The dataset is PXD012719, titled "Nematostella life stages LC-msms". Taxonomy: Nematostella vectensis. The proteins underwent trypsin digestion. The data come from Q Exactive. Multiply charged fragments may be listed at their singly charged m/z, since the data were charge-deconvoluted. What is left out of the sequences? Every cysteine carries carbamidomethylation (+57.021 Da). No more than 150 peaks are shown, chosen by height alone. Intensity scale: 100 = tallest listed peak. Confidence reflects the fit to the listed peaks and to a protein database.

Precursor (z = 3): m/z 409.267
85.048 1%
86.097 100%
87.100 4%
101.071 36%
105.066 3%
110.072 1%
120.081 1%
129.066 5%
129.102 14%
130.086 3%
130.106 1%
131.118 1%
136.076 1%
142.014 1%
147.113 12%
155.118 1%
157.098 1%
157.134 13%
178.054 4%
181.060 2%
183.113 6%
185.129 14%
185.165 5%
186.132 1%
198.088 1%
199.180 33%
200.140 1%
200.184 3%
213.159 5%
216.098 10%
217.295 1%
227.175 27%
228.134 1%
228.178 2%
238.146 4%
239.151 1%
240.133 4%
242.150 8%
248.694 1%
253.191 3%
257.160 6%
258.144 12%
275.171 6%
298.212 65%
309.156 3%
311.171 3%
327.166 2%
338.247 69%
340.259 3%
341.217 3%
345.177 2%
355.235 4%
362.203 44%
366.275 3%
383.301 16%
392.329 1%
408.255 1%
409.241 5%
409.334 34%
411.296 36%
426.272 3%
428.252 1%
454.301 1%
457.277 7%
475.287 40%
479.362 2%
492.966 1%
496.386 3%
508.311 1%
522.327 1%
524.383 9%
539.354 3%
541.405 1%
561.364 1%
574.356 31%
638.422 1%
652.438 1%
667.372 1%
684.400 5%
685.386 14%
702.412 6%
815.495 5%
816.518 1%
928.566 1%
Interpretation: LIALLQVLSQK
Posterior probability: 0.99
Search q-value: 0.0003; Source protein: Calponin-homology (CH) domain-containing protein (NEMVEDRAFT_v1g239614, A7RNL3); Location: 399-409; Taxon: Nematostella vectensis
Peak labels: y1+ 147.113, y2+ 275.171, y3+ 362.203, y4+ 475.287, y4++ 238.146, y5+ 574.356, y6+ 702.412, y7+ 815.495, b2+ 227.175, b3+ 298.212, b4+ 411.296, b5+ 524.383, b6+ 652.438, y1-H2O+ 129.102, y1-NH3+ 130.086, y2-H2O+ 257.160, y2-NH3+ 258.144, y3-NH3+ 345.177, y4-H2O+ 457.277, y6-H2O+ 684.400, y6-NH3+ 685.386, a2+ 199.180, a4+ 383.301, a5+ 496.386, int IA-CO 157.134, int IA 185.129, int VL-CO 185.165, int SQ-H2O 198.088, int QV-CO 200.140, int VL 213.159, int SQ 216.098, int QV 228.134, int LQ 242.150, int LQV 341.217, int LLQ 355.235, int ALLQ 426.272, int QVLS 428.252, int LLQV 454.301, L/I immonium 86.097, Q immonium 101.071, L/I immonium M+1 87.100, y1-H2O+ M+1 130.106, int IA M+1 186.132, a2+ M+1 200.184, b2+ M+1 228.178